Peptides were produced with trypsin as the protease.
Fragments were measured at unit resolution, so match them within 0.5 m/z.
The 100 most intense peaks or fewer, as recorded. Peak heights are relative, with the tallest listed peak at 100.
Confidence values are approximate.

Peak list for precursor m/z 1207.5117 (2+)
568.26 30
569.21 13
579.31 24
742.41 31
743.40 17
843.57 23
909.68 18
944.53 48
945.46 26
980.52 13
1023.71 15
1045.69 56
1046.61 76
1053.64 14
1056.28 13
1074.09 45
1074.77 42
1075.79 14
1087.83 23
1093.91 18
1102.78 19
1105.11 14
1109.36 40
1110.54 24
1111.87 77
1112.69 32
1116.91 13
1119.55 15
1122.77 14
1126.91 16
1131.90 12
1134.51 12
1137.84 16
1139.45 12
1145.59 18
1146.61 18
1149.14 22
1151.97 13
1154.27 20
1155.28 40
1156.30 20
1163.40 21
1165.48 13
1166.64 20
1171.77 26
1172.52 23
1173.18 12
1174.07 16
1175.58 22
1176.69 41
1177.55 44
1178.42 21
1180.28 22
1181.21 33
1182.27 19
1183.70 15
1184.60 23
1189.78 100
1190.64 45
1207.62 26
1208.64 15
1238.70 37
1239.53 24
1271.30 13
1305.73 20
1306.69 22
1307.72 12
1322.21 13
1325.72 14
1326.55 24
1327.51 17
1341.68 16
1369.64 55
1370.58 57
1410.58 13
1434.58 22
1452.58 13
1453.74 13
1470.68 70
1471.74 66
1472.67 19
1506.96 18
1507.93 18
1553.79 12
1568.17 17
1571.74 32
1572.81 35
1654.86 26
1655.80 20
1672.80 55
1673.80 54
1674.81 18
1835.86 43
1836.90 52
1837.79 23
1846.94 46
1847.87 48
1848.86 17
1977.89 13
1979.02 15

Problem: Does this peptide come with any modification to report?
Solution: No, nothing to report.

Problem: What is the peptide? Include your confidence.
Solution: AFFAMPEDAEEMTTTYSWLSS
Match probability: 99%

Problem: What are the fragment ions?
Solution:
  579.31 y5
  742.41 y6
  843.57 y7
  944.53 y8
  1045.69 y9
  1176.69 y10
  1305.73 y11
  1434.58 y12
  1846.94 y16
  1977.89 y17
  568.26 b5
  980.52 b9
  1238.70 b11
  1369.64 b12
  1470.68 b13
  1571.74 b14
  1672.80 b15
  1835.86 b16
  1553.79 b14-H2O
  1654.86 b15-H2O
  1341.68 a12
  569.21 b5 iso1
  743.40 y6 iso1
  945.46 y8 iso1
  1239.53 b11 iso1
  1370.58 b12 iso1
  1471.74 b13 iso1
  1572.81 b14 iso1
  1655.80 b15-H2O iso1
  1673.80 b15 iso1
  1836.90 b16 iso1
  1847.87 y16 iso1
  1979.02 y17 iso1

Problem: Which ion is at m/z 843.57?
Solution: The identity of the m/z 843.57 peak is y7: the last 7 residues (TYSWLSS), charge 1+.

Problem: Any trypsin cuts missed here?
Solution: It has none.